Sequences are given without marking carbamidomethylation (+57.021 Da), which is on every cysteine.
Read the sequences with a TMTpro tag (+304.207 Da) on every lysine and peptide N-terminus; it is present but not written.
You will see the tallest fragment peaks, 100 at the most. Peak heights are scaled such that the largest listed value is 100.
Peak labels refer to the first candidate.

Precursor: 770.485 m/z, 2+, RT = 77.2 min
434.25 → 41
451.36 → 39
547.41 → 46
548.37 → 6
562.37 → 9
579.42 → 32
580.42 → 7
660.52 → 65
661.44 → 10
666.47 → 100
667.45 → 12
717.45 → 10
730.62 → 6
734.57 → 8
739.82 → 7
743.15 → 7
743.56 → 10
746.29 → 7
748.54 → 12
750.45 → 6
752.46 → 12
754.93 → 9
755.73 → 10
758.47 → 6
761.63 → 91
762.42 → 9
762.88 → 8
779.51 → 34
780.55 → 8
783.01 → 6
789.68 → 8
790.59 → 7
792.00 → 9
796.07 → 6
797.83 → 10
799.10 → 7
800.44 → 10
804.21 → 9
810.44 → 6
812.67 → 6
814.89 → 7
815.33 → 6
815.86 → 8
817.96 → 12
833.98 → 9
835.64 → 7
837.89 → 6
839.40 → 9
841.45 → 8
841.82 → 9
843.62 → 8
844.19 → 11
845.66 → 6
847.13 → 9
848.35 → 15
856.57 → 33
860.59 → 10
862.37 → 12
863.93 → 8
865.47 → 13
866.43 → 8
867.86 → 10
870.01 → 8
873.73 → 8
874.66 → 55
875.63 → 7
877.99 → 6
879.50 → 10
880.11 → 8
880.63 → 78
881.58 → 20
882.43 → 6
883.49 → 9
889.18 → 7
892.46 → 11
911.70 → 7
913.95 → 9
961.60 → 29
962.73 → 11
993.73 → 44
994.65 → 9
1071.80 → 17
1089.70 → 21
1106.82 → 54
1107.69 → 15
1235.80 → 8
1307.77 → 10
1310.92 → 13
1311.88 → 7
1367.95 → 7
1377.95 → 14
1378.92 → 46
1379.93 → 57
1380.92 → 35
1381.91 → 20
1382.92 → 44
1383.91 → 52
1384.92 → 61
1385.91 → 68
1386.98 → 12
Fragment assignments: y(1) +K = 451.36; y(2) +Q = 579.42; y(3) +S = 666.47; y(4) +L = 779.51; y(5) +T = 880.63; y(6) +L = 993.73; y(7) +L = 1106.82; b(1) +E = 434.25; b(2) +L = 547.41; b(3) +L = 660.52; b(5) +TL = 874.66; b(6) +S = 961.60; b(7) +Q = 1089.70; y(2)-17 = 562.37; b(4)-18 = 743.56; b(5)-18 = 856.57; b(7)-18 = 1071.80; b(2)+i = 548.37; y(2)+i = 580.42; b(3)+i = 661.44; y(3)+i = 667.45; y(4)+i = 780.55; b(5)+i = 875.63; y(5)+i = 881.58; b(6)+i = 962.73; y(6)+i = 994.65; y(7)+i = 1107.69
Leading candidate: ELLTLSQK
P(correct): 0.99
Monoisotopic mass: 1538.9529 Da
Backbone bonds with an ion: 7 of 7
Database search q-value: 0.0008
Order taken from the database: none

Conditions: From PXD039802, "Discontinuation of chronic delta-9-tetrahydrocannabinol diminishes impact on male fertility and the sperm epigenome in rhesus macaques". The analysed material came from Macaca mulatta. Seminal fluid proteins digested on S-Trap micro with trypsin, labelled with TMTpro 18-plex in two plexes with pooled references; 2D reversed-phase fractionation (20 fractions), 140-min LC, Orbitrap Fusion SPS-MS3. Experimental condition: run type: fraction series; material: seminal fluid; mixed conditions: pre-THC, moderate THC, heavy THC and post-discontinuation samples plus pooled reference. Digestion: trypsin. Instrument | Orbitrap Fusion. The fragment scans are low resolution (about ±0.5 m/z).